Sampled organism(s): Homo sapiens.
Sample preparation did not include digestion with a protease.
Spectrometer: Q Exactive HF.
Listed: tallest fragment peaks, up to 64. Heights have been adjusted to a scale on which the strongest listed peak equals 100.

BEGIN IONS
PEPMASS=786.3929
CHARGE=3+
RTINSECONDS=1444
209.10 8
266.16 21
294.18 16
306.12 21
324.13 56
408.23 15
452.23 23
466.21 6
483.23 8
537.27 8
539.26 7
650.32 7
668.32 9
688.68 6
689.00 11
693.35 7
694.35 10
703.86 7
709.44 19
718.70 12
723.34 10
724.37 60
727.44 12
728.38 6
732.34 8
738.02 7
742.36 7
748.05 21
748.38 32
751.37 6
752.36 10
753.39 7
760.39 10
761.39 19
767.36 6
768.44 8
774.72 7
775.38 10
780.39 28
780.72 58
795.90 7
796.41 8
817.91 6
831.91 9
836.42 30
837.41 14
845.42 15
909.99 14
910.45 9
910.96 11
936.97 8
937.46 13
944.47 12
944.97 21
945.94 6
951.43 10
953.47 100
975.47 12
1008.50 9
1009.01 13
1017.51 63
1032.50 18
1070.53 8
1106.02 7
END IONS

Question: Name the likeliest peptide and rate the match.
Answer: DAHKSEVAHRFKDLGEENFK
Probability correct: 0.99

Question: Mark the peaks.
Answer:
209.10 internal AH
266.16 internal HK
294.18 y2
306.12 b3-H2O
324.13 b3
408.23 y3
452.23 b4
537.27 y4
539.26 b5
703.86 b12^2
723.34 y6
724.37 y18^3
748.05 y19^3
748.38 y19^3 M+1
751.37 y12-H2O^2
752.36 b13-H2O^2
760.39 y12^2
761.39 b13^2
767.36 b7
780.39 precursor-H2O^3
780.72 precursor-NH3^3
795.90 y13^2
796.41 y13^2 M+1
836.42 y7
845.42 y14^2
910.96 b16^2
944.47 y16-H2O^2
944.97 y16-NH3^2
951.43 y8
953.47 y16^2
975.47 b9
1008.50 y17-H2O^2
1009.01 y17-NH3^2
1017.51 y17^2
1032.50 b18^2
1106.02 b19^2